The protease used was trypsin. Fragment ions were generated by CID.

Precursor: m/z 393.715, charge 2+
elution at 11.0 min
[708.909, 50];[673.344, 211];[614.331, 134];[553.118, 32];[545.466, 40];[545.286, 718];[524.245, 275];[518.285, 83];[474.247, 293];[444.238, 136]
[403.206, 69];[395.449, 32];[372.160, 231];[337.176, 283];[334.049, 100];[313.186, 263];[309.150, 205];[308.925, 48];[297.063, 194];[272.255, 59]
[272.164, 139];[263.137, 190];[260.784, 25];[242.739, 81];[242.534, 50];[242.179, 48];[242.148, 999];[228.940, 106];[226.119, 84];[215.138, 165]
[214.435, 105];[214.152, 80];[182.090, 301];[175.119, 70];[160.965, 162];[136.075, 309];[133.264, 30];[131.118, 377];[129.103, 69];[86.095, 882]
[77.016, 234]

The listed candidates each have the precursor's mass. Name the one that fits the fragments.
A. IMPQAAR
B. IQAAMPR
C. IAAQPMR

B, that is, IQAAMPR.

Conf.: high
Ions assigned: 242.15 is b2, 86.10 is immonium L/I, 545.29 is y5, 474.25 is y4, 337.18 is y6(2+), 313.19 is b3, 673.34 is y6, 214.15 is a2, 175.12 is y1, 403.21 is y3